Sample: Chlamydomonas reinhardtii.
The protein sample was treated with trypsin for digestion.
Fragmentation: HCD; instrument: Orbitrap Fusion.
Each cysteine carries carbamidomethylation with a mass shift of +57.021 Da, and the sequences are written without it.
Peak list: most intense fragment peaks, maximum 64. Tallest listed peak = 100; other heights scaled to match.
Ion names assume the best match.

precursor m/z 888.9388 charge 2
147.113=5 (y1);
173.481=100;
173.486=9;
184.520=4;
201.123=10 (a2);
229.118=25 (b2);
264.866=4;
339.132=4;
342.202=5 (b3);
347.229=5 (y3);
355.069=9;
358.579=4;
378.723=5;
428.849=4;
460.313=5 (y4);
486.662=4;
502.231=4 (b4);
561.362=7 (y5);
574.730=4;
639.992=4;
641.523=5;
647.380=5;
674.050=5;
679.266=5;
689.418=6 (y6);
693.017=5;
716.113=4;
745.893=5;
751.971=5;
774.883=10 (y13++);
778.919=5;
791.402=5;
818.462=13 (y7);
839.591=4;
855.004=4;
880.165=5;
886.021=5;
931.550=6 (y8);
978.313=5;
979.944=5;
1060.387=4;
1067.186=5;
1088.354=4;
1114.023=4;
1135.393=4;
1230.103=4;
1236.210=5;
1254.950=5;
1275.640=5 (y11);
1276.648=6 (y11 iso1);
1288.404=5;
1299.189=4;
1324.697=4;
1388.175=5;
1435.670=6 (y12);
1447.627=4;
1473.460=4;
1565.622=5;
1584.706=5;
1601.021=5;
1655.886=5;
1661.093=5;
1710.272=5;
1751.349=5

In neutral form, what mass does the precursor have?
Evaluating 2 × (m/z − 1.00728) gives 1775.863 Da.

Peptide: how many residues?
Residues: 15.

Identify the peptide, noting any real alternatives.
VELCDDNLEQTLTVK - confident

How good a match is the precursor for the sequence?
Referenced to the computed m/z of 888.9378, the error is +1.1 ppm.

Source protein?
glucose-6-phosphate 1-epimerase (CHLRE_07g347100v5, A8ITZ0), residues 115 to 129.